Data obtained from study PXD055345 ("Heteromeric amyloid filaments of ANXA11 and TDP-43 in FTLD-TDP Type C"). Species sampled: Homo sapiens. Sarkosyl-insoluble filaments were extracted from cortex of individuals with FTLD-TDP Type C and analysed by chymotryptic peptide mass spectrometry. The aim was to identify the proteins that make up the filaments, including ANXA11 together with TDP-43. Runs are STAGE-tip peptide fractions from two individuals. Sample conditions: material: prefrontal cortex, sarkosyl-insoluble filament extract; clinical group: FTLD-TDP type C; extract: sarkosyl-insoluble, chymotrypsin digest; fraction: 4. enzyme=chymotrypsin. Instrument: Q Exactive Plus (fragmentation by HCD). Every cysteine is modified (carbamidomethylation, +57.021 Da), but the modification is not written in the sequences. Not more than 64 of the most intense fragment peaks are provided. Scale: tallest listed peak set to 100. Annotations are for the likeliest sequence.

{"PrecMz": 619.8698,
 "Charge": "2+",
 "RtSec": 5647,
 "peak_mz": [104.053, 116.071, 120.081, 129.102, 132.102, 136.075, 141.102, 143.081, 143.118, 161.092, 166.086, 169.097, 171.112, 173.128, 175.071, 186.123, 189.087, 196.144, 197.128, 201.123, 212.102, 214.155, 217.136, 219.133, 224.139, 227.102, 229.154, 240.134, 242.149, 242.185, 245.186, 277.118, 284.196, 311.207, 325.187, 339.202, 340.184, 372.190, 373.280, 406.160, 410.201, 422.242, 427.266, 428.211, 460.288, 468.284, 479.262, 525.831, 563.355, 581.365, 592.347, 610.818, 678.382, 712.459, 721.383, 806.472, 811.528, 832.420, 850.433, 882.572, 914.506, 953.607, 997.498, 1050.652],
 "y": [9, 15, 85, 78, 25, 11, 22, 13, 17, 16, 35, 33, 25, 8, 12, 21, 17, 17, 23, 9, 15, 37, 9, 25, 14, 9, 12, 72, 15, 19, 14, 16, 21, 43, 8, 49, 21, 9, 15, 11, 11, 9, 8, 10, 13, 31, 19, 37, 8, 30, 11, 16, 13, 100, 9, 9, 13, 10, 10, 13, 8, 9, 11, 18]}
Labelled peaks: 132.102 [y1], 161.092 [a2], 189.087 [b2], 240.134 [int. PAA], 245.186 [y2], 339.202 [int. PAAV], 340.184 [int. PEL], 373.280 [y3], 410.201 [b5-H2O], 428.211 [b5], 468.284 [int. PELK], 525.831 [y10²⁺], 581.365 [int. PELKL], 712.459 [y6], 811.528 [y7], 882.572 [y8], 953.607 [y9], 1050.652 [y10]
ID: STPAAVPELKLL [99%]
Formula: C57H99N13O17
Monoisotopic mass: 1237.7282 Da
Bonds covered: 8 of 11
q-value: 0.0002
Protein's organism: Homo sapiens
Order taken from the database: S1-T2, P7-L9
Probably mixed in: QLFEELGKGAF (2+, m/z 619.82): 166.086 [y1], 242.149 [b2], 422.242 [y4], 479.262 [y5], 592.347 [y6], 721.383 [y7], 850.433 [y8], 997.498 [y9]